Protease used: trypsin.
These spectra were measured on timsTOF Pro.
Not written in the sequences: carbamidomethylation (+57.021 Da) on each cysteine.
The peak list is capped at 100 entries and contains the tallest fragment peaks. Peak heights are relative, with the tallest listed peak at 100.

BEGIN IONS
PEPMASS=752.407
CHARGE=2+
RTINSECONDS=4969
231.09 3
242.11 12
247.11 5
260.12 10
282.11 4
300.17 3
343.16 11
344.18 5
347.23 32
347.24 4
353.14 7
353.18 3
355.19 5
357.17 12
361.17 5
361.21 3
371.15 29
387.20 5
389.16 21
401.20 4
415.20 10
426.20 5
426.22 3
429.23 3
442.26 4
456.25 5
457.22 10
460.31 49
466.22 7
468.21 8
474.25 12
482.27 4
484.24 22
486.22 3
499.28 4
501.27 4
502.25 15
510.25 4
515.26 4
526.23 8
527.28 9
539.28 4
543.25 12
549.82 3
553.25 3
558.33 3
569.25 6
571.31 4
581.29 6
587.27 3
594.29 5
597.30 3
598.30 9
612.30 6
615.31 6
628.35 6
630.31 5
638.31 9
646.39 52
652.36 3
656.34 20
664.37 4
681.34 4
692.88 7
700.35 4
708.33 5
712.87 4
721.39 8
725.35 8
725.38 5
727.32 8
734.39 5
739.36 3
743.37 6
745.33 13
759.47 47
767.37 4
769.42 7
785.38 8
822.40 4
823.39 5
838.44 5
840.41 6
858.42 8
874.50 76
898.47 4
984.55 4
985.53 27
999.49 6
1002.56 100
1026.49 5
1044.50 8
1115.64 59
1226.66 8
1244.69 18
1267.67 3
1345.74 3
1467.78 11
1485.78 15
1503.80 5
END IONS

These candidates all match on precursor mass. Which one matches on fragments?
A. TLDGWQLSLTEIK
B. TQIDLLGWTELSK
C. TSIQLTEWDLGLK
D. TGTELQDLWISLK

Best fit: D
Matched b and y ions by option: 0 for A, 2 for B, 0 for C and 17 for D.

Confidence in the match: confident
What each peak is: y8 1002.56, y7 874.50, y9 1115.64, y5 646.39, y4 460.31, y6 759.47, y3 347.23, b4-H2O 371.15, y8-NH3 985.53, b5-H2O 484.24, b4 389.16, y10 1244.69, b5 502.25, b7 745.33, a5 474.25, internal QDLW 543.25, b3-H2O 242.11, internal LQD 357.17, internal DLW 415.20, b3 260.12, y10-H2O 1226.66, b8 858.42, b7-H2O 727.32, b9 1044.50, y12-H2O++ 692.88, b8-H2O 840.41, b6-H2O 612.30, b6 630.31, precursor 1503.80, b9-H2O 1026.49, a4 361.17, internal TEL 344.18, internal WIS 387.20, internal GTEL 401.20, y8-H2O 984.55, y11-H2O++ 664.37, internal TE 231.09, y11 1345.74, y9++ 558.33, y9-NH3++ 549.82, internal ELQD 486.22